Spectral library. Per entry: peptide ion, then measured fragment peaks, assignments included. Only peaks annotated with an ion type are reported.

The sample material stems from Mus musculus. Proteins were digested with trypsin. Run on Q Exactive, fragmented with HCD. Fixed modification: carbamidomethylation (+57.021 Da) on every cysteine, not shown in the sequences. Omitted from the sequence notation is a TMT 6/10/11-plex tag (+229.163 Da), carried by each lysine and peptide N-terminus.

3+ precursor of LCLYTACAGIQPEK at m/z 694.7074
• 101.071,11 [imm Q]
• 133.043,23 [imm C(cam)]
• 136.075,24 [imm Y]
• 230.170,67 [cleaved tag]
• 232.074,9 [internal-AC]
• 289.096,15 [internal-CAG]
• 301.688,14 [y_3++]
• 343.253,9 [b_1]
• 356.712,17 [y_4-H2O++]
• 376.275,54 [y_1]
• 503.284,22 [b_2]
• 505.317,23 [y_2]
• 602.370,100 [y_3]
• 616.367,34 [b_3]
• 712.417,8 [y_4-H2O]
• 713.401,21 [y_4-NH3]
• 730.428,9 [y_4]
• 779.430,35 [b_4]
• 862.467,13 [b_5-H2O]
• 880.477,22 [b_5]
• 951.515,21 [b_6]
• 1111.544,9 [b_7]
• 1239.604,18 [b_9]
Match probability: 99%

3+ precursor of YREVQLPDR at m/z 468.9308
• 101.071,13 [imm Q]
• 102.055,12 [imm E]
• 112.087,13 [imm R-NH3]
• 136.075,7 [imm Y]
• 158.092,11 [y_1-NH3]
• 175.119,100 [y_1]
• 213.087,12 [internal-PD]
• 230.170,31 [cleaved tag]
• 275.170,9 [b_2++]
• 339.692,9 [b_3++]
• 370.172,17 [y_3-NH3]
• 387.198,31 [y_3]
• 453.255,36 [b_5++]
• 500.282,13 [y_4]
• 509.798,12 [b_6++]
• 532.307,11 [b_2-NH3]
• 611.313,9 [y_5-NH3]
• 615.837,16 [b_8++]
• 628.340,9 [y_5]
• 661.350,25 [b_3-NH3]
• 727.409,7 [y_6]
• 760.418,11 [b_4-NH3]
• 888.477,7 [b_5-NH3]
Match probability: 99%

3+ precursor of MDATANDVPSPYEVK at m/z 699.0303
• 136.075,8 [imm Y]
• 157.097,17 [internal-PS-CO]
• 167.081,9 [internal-PS-H2O]
• 185.092,13 [internal-PS]
• 186.087,6 [internal-AN]
• 230.077,9 [internal-ND]
• 230.170,22 [cleaved tag]
• 233.128,33 [internal-PY-CO]
• 261.123,19 [internal-PY]
• 293.112,4 [internal-YE]
• 301.113,6 [internal-AND]
• 361.210,9 [b_1]
• 376.275,46 [y_1]
• 390.165,17 [internal-PYE]
• 432.754,24 [y_5++]
• 475.343,44 [y_2]
• 476.237,29 [b_2]
• 547.273,22 [b_3]
• 586.374,6 [y_3-H2O]
• 604.385,44 [y_3]
• 620.326,5 [a_4]
• 630.310,12 [b_4-H2O]
• 648.321,33 [b_4]
• 719.357,20 [b_5]
• 767.448,27 [y_4]
• 833.400,9 [b_6]
• 864.500,32 [y_5]
• 931.401,5 [b_7-NH3]
• 948.427,100 [b_7]
• 951.532,10 [y_6]
• 1047.494,10 [b_8]
• 1048.586,27 [y_7]
Match probability: 99%